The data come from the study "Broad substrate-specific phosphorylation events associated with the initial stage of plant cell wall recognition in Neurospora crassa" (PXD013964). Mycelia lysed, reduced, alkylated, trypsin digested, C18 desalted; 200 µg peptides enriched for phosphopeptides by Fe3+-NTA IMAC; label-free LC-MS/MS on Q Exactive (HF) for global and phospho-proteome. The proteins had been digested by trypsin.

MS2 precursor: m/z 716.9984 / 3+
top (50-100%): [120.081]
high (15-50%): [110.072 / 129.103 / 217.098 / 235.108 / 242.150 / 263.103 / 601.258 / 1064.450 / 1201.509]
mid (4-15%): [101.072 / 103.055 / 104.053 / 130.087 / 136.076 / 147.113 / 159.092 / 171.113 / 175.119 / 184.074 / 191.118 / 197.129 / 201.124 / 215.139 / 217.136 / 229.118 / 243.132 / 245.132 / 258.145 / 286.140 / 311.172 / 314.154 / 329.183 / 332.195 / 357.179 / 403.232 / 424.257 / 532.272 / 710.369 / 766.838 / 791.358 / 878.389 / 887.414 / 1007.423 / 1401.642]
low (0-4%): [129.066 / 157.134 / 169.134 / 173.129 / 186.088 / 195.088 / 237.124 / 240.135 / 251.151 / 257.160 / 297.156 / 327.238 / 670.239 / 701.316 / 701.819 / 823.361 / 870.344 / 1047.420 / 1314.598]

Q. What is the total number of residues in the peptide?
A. Residue count: 21.

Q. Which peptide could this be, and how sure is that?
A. FDLGALMSLHGESGSDEAGQK (very high, 99%)

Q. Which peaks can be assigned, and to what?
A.
147.113,y1+
332.195,y3+
403.232,y4+
532.272,y5+
791.358,y8+
878.389,y9+
1007.423,y10+
1064.450,y11+
1201.509,y12+
601.258,y12++
1314.598,y13+
1401.642,y14+
701.316,y14++
766.838,y15++
887.414,y18++
263.103,b2+
129.103,y1-H2O+
130.087,y1-NH3+
257.160,y2-H2O+
258.145,y2-NH3+
1047.420,y11-NH3+
235.108,a2+
129.066,GA internal
171.113,LG internal
173.129,SL-CO internal
186.088,GQ internal
195.088,HG internal
201.124,SL internal
217.136,LM-CO internal
229.118,DL internal
242.150,LGA internal
245.132,LM internal
251.151,LH internal
286.140,DLG internal
357.179,DLGA internal
101.072,immonium Q
104.053,immonium M
110.072,immonium H
120.081,immonium F
701.819,y14++ 13C

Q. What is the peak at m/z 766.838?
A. The ion at m/z 766.838 is y15++, corresponding to the last 15 residues (MSLHGESGSDEAGQK), charge 2+.

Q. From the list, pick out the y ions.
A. y1, y3, y4, y5, y8, y9, y10, y11, y12, y13, y14, y15 and y18.